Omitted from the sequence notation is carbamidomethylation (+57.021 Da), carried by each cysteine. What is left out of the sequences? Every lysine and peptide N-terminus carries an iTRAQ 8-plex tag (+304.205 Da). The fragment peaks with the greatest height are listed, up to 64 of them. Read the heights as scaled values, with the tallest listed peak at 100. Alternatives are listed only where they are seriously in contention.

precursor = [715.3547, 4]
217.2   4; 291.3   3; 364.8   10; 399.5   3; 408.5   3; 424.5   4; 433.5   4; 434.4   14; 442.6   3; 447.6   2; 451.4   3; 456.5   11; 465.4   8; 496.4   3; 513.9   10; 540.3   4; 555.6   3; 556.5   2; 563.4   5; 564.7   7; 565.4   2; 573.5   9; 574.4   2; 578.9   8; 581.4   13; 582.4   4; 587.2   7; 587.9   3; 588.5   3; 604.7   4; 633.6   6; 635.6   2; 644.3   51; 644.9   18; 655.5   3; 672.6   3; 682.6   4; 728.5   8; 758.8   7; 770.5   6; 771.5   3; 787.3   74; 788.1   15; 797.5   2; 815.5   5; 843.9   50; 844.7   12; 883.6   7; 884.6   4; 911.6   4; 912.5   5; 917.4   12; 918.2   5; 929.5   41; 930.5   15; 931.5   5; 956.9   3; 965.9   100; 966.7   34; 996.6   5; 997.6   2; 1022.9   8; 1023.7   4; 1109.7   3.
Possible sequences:
1) EM(ox)M(ox)SNPFLGSYGVIILDDVHER [99%]
Modifications: oxidation on M2 and oxidation on M3 | Molecular formula: C118[13C]7H196N31[15N]O40S2 | Precursor error: -1.3 ppm | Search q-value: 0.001 | Protein: Putative pre-mRNA-splicing factor ATP-dependent RNA helicase DHX32 (Dhx32, A6HX39) | Location: 176-197 | Stretches of unproven order: G9-Y11, G12-V13, V19-R22
Explained peaks:
364.8,b3++
434.4,b1
513.9,b6++
540.3,y4
563.4,b2-H2O
581.4,b2
582.4,b2 13C
633.6,y11++
644.3,y17+++
655.5,y5
728.5,b3
770.5,y6
771.5,y6 13C
787.3,y14++
815.5,b4
843.9,y15++
883.6,y7
884.6,y7 13C
911.6,b5-H2O
912.5,b5-NH3
917.4,y16++
929.5,b5
930.5,b5 13C
965.9,y17++
996.6,y8
997.6,y8 13C
1109.7,y9

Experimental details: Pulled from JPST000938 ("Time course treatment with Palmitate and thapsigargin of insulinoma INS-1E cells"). Biological source: Rattus rattus. Experimental condition: material: INS-1E insulinoma cells; strain: INS-1E. Proteins were proteolysed with trypsin. Instrument: LTQ Orbitrap Velos; fragmentation: CID. Fragment tolerance: 0.5 m/z.